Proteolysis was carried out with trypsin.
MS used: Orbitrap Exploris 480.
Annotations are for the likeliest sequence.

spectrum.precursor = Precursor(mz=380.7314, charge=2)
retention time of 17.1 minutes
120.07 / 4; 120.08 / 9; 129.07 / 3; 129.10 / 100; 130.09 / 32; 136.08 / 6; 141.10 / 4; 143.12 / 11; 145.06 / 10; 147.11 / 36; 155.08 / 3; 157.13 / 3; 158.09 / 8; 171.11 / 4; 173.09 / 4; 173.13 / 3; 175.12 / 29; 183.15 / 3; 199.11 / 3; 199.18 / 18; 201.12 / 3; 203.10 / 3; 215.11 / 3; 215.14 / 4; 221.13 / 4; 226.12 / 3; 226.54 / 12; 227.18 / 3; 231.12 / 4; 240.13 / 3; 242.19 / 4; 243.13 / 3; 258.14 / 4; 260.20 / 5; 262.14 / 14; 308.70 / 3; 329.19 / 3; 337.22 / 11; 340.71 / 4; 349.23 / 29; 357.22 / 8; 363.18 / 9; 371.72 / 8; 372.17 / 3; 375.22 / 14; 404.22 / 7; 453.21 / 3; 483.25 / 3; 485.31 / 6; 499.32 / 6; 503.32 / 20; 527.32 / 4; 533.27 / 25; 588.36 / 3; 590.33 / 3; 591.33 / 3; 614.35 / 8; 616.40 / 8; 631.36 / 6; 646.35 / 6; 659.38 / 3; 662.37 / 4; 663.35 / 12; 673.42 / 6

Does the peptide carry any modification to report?
No reportable modification.

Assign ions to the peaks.
mz,ion
147.11,y1
262.14,y2
375.22,y3
503.32,y4
616.40,y5
308.70,y5++
673.42,y6
337.22,y6++
145.06,b2
258.14,b3
499.32,b5
614.35,b6
129.10,y1-H2O
130.09,y1-NH3
357.22,y3-H2O
485.31,y4-H2O
240.13,b3-H2O
371.72,precursor-H2O++

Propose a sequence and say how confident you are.
SGIKIDK
Certainty: 0.99
Close rivals: none close

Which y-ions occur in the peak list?
y1, y2, y3, y4, y5 and y6.

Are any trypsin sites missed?
1 found, after K4.